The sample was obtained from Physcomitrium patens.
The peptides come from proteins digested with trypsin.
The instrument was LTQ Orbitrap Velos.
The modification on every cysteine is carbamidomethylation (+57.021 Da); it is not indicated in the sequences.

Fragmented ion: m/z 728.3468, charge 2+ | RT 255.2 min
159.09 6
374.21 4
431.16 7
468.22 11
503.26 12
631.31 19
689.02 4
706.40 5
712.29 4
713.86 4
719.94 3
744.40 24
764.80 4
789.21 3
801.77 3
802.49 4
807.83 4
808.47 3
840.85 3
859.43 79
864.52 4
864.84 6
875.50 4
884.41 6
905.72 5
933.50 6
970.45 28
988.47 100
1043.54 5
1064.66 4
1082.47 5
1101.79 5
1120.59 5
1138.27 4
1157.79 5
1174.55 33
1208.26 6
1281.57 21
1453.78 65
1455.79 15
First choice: (-17.03)-QAVWEDLQEQAR
Est. probability: 99%
Also possible: -
PTMs: cyclisation to pyroglutamate on the N-terminus; Molecular formula: C63H94N18O22; Calculated monoisotopic mass: 1454.6790 Da; Precursor error: +0.0 ppm; Bond coverage: 8 of 11; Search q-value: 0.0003; Protein: Uncharacterized protein (LOC112279995, A0A2K1KUS0); Observed mass: 1454.679 Da; Order taken from the database: Q1-V3, Q10-A11
Ion assignments:
ion	m/z
y_8	988.47
y_7	859.43
y_9	1174.55
y_8-H2O	970.45
y_6	744.40
b_11	1281.57
y_5	631.31
y_4	503.26
b_4	468.22
int. WED	431.16
imm. W	159.09
b_9	1082.47
b_6	712.29
y_3	374.21